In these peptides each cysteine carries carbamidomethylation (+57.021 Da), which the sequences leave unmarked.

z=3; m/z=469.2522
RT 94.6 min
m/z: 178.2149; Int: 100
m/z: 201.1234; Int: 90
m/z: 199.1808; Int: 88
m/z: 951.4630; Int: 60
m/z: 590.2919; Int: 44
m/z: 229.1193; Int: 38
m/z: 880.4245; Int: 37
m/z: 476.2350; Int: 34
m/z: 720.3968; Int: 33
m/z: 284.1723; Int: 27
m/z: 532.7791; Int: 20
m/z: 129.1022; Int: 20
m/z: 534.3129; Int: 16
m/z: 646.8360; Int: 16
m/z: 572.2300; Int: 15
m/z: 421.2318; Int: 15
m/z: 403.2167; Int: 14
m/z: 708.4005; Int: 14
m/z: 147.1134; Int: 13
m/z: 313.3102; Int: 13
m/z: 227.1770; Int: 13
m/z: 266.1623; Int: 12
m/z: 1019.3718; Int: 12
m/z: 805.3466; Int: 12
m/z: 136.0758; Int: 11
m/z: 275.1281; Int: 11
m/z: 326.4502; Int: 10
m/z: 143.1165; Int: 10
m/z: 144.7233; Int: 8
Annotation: 201.1234 = internal LD-CO, 199.1808 = a2, 951.4630 = y7, 590.2919 = y9(2+), 229.1193 = internal LD, 880.4245 = y6, 476.2350 = y7(2+), 720.3968 = y5, 284.1723 = y2, 532.7791 = y8(2+), 129.1022 = y1-H2O, 534.3129 = y4, 646.8360 = y10(2+), 421.2318 = y3, 147.1134 = y1, 227.1770 = b2, 266.1623 = y2-H2O, 275.1281 = internal HH
Possible sequences:
1. LLDIACWLHHK, probability 0.99
Modified residues: only the fixed ones | Elemental formula: C65H100N18O15S | Calculated monoisotopic mass: 1404.7336 Da | Precursor error: +0.8 ppm | Matched intensity: 73% | Bond coverage: 10 of 10 | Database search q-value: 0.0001 | Observed mass: 1404.735 Da

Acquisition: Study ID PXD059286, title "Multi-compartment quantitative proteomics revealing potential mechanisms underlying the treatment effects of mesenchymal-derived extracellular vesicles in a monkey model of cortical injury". The sample material stems from Macaca mulatta. Sample conditions: material: depleted plasma; health: cortical injury of primary motor cortex; time: 14 days after injury (before second infusion). Proteolysis: trypsin. Fragmentation was carried out by HCD, with Orbitrap Fusion Lumos as the instrument.